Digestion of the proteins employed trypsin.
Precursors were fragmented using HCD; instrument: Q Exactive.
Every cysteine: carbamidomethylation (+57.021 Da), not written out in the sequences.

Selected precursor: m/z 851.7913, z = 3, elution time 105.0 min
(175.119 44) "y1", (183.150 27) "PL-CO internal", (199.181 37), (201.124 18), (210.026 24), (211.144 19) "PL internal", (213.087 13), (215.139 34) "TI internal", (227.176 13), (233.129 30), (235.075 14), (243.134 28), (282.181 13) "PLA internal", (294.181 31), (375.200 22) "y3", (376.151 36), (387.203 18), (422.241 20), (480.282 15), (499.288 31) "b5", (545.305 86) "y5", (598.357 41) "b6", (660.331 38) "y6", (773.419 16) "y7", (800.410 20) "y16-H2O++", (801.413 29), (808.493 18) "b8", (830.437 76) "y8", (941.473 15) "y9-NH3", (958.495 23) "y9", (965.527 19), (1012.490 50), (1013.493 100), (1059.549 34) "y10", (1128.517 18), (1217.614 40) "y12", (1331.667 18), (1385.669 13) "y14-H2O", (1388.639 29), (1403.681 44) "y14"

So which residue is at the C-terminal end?
Arginine (R).

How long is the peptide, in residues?
26 residues in total.

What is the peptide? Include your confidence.
VDKGVVPLAGTIGEGTTQGLDGLAER (confidence 0.99)

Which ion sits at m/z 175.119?
The peak at m/z 175.119 is y1: the last residue (R), charge 1+.

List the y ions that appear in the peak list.
y1, y3, y5, y6, y7, y8, y9, y10, y12 and y14.

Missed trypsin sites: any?
1, namely after K3.

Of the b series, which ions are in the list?
b5, b6 and b8.